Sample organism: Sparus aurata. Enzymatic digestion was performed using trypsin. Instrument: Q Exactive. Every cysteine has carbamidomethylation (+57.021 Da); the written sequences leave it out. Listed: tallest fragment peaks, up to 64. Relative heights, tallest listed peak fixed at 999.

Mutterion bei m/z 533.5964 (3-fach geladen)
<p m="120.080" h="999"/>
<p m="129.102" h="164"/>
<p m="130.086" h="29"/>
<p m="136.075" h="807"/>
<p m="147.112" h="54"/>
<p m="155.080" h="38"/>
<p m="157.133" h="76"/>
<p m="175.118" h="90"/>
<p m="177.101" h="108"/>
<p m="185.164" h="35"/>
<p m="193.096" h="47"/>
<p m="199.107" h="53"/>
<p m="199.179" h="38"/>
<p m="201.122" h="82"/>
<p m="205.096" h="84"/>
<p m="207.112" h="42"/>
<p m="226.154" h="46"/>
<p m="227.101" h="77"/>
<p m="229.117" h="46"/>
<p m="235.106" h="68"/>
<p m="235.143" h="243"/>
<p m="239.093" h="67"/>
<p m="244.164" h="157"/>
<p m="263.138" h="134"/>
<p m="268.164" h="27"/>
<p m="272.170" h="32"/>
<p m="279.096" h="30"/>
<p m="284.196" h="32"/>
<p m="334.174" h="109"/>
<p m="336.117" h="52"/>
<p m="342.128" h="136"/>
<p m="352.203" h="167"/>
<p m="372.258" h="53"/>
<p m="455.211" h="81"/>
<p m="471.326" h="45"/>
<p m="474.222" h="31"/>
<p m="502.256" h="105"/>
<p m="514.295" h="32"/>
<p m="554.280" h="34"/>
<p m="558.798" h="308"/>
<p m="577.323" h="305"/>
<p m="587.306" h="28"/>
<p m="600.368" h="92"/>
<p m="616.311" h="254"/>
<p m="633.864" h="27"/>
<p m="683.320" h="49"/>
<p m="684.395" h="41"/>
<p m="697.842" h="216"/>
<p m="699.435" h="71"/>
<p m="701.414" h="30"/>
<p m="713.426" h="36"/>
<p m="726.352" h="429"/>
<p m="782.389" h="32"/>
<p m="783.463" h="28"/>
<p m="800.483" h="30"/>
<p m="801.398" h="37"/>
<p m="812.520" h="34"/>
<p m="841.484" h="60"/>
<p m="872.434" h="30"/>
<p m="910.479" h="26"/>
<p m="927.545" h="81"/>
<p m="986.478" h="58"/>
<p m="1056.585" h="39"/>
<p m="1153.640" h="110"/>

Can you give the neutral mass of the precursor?
In daltons, 1597.767, from (m/z − 1.00728) × 3.

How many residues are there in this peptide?
13 residues in total.

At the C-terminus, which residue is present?
Arginine, i.e. R.

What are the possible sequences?
FGYDINADVLCRR [99%]

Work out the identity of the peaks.
120.08 (Imm-F); 136.08 (Imm-Y); 175.12 (y1); 177.10 (a2); 201.12 (int(DI-28)); 205.10 (b2); 229.12 (int(DI)); 279.10 (int(YD)); 336.12 (int(GYD)); 352.20 (y5^2); 474.22 (y3-17); 502.26 (y8^2); 558.80 (y9^2); 587.31 (y4-17); 616.31 (y10^2); 697.84 (y11^2); 726.35 (y12^2); 801.40 (y6-17); 872.43 (y7-17); 986.48 (y8-17)
Probable second peptide in the scan: VYALPEDLVEVKPK, charge 3, m/z 533.97; its peaks: 147.11 (y1); 244.16 (y2); 263.14 (b2); 334.17 (b3); 372.26 (y3); 471.33 (y4); 600.37 (y5); 699.44 (y6); 812.52 (y7); 927.55 (y8); 1056.59 (y9); 1153.64 (y10)